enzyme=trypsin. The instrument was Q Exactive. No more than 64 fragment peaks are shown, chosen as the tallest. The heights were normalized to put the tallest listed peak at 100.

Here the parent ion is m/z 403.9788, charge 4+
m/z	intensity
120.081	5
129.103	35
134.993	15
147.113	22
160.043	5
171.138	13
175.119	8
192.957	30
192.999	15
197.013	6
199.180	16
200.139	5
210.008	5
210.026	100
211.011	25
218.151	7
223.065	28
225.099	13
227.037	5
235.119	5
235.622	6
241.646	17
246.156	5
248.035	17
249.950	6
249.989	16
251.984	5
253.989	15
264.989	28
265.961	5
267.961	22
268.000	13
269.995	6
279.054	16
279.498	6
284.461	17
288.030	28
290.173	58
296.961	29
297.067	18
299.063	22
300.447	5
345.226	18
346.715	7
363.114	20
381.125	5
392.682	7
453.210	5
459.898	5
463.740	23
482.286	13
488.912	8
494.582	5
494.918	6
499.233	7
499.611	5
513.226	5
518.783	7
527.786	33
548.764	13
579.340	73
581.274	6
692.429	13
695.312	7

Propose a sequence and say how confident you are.
- VSHEQNLILPHVAR	high

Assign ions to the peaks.
579.340 → y5
290.173 → y5++
345.226 → y3
241.646 → y4++
482.286 → y4
692.429 → y6
175.119 → y1
346.715 → y6++
695.312 → b6
581.274 → b5
246.156 → y2
453.210 → b4

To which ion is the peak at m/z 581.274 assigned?
That peak, m/z 581.274, is b5: the first 5 residues (VSHEQ), charge 1+.

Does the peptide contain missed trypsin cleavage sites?
Zero.

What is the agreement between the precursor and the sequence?
The theoretical value, m/z 403.9784, yields a relative error of +1.0 ppm.

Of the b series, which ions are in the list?
b4, b5 and b6.